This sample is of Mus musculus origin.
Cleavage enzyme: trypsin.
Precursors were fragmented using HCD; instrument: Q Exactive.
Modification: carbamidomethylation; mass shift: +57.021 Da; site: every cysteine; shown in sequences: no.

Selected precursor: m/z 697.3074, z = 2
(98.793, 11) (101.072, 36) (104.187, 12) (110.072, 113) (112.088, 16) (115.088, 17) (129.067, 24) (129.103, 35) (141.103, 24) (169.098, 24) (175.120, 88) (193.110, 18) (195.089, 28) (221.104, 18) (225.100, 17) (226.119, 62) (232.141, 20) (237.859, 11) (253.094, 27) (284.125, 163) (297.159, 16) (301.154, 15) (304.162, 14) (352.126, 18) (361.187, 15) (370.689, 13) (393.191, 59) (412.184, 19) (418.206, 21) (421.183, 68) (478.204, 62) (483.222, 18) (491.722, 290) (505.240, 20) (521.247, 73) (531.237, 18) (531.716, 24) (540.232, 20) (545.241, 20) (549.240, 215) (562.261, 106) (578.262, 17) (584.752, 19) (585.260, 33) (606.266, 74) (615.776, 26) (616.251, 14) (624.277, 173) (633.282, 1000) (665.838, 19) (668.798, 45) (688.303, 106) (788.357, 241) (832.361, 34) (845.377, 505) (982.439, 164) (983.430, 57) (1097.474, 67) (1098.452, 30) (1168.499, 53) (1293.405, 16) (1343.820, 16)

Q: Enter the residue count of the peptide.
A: Peptide length = 15 residues.

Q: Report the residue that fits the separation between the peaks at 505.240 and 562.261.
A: Gap of 57.021 observed, consistent with residue mass 57.021 for glycine (G).

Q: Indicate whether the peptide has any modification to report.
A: Modifications to report: none.

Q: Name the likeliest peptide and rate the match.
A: GAPADHGPEGSGGER - near certain

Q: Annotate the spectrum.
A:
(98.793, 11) [?] (101.072, 36) [a2] (104.187, 12) [?] (110.072, 113) [imm H] (112.088, 16) [imm R-NH3] (115.088, 17) [?] (129.067, 24) [b2] (129.103, 35) [?] (141.103, 24) [int(AP-CO)] (169.098, 24) [int(AP)] (175.120, 88) [y1] (193.110, 18) [?] (195.089, 28) [int(HG)] (221.104, 18) [?] (225.100, 17) [int(DH-CO)] (226.119, 62) [b3] (232.141, 20) [?] (237.859, 11) [?] (253.094, 27) [int(DH)] (284.125, 163) [int(PAD)] (297.159, 16) [b4] (301.154, 15) [?] (304.162, 14) [y2] (352.126, 18) [?] (361.187, 15) [y3] (370.689, 13) [?] (393.191, 59) [?] (412.184, 19) [b5] (418.206, 21) [y4] (421.183, 68) [int(PADH)] (478.204, 62) [int(PADHG)] (483.222, 18) [?] (491.722, 290) [y10 2+] (505.240, 20) [y5] (521.247, 73) [a6] (531.237, 18) [b6-H2O] (531.716, 24) [?] (540.232, 20) [y11-H2O 2+] (545.241, 20) [?] (549.240, 215) [b6] (562.261, 106) [y6] (578.262, 17) [?] (584.752, 19) [y12 2+] (585.260, 33) [?] (606.266, 74) [b7] (615.776, 26) [?] (616.251, 14) [?] (624.277, 173) [y13-H2O 2+] (633.282, 1000) [y13 2+] (665.838, 19) [?] (668.798, 45) [y14 2+] (688.303, 106) [prec-H2O 2+] (788.357, 241) [y8] (832.361, 34) [b9] (845.377, 505) [y9] (982.439, 164) [y10] (983.430, 57) [?] (1097.474, 67) [y11] (1098.452, 30) [?] (1168.499, 53) [y12] (1293.405, 16) [?] (1343.820, 16) [?]

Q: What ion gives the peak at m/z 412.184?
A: The ion b5 accounts for m/z 412.184: the first 5 residues (GAPAD), charge 1+.